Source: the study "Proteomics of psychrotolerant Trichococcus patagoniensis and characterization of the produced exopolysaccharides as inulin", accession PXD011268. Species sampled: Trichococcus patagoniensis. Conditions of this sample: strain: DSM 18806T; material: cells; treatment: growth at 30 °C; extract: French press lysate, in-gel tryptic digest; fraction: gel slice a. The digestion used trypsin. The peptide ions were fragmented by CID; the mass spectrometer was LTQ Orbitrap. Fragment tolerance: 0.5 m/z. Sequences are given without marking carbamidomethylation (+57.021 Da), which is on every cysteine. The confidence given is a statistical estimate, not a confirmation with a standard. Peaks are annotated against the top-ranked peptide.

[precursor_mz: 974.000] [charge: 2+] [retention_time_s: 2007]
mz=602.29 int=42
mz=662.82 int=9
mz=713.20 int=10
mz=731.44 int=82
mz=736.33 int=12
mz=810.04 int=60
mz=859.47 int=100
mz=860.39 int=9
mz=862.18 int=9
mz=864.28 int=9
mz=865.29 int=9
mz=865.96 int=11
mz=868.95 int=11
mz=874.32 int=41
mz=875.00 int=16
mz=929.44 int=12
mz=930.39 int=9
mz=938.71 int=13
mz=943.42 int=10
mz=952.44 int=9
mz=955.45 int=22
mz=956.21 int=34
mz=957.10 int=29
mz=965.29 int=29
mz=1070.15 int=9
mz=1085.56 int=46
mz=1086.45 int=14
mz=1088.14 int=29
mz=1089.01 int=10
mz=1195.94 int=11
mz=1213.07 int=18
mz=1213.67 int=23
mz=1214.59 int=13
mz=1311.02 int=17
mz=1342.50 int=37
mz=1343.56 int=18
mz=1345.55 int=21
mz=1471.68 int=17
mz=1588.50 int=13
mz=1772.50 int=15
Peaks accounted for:
602.29 → y5
662.82 → y11-H2O++
713.20 → y6-H2O
731.44 → y6
736.33 → y12++
810.04 → y13++
859.47 → y7
860.39 → y7 iso1
862.18 → b7
874.32 → y14++
929.44 → y15-H2O++
938.71 → y15++
955.45 → y8-NH3
1085.56 → y9
1086.45 → y9 iso1
1213.67 → y10
1214.59 → y10 iso1
1342.50 → y11
1343.56 → y11 iso1
1345.55 → b11
1471.68 → y12
1588.50 → b13
Suggested sequence: AQEFEEQLLKENEALR
Certainty: 99%
PTMs: none | Elemental formula: C84H135N23O30 | Calculated mass: 1945.9745 Da | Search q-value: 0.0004 | From protein: Septation ring formation regulator EzrA (ezrA, A0A2T5IR57) | Position in protein: 351-366 | Species: Trichococcus patagoniensis | Measured neutral mass: 1945.985 Da